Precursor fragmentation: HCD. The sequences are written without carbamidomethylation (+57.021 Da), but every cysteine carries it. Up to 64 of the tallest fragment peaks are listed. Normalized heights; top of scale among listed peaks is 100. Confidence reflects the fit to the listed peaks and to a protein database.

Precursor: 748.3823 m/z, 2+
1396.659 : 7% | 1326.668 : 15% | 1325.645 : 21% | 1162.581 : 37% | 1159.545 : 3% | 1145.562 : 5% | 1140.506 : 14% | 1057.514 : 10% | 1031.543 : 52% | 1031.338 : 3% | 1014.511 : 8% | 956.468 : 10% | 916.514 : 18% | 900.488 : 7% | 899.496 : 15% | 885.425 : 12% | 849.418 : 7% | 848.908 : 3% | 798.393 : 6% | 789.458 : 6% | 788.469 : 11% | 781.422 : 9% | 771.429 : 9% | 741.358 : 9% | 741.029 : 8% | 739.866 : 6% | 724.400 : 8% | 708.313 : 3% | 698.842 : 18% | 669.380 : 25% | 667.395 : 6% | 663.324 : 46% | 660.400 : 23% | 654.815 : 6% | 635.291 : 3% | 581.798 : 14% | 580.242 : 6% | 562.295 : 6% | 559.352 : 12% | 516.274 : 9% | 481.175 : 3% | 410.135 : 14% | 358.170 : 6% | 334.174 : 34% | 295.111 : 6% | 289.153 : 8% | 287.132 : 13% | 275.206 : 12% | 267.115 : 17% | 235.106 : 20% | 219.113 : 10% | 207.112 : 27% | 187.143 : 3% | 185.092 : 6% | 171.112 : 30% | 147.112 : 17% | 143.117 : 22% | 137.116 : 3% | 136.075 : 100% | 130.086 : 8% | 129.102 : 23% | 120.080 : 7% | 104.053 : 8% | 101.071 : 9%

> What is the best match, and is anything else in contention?
VAYMDQQTGNLKK (confidence 0.99)

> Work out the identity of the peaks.
101.071 = Q immonium, 104.053 = M immonium, 129.102 = y1-H2O, 130.086 = y1-NH3, 136.075 = Y immonium, 143.117 = a2, 147.112 = y1, 171.112 = b2, 207.112 = internal-AY-CO, 235.106 = internal-AY, 267.115 = internal-YM-CO, 275.206 = y2, 287.132 = internal-QTG, 295.111 = internal-YM, 334.174 = b3, 358.170 = internal-QQT, 410.135 = internal-YMD, 481.175 = internal-AYMD, 516.274 = y9++, 559.352 = y5, 580.242 = b5, 581.798 = y10++, 654.815 = y11-NH3++, 660.400 = y6, 663.324 = y11++, 698.842 = y12++, 739.866 = prec-NH3++, 771.429 = y7-NH3, 899.496 = y8-NH3, 916.514 = y8, 1014.511 = y9-NH3, 1031.543 = y9, 1145.562 = y10-NH3, 1162.581 = y10, 1325.645 = y11

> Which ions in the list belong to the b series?
b2, b3 and b5.

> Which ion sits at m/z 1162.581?
Ion y10 is the peak at m/z 1162.581: the last 10 residues (MDQQTGNLKK), charge 1+.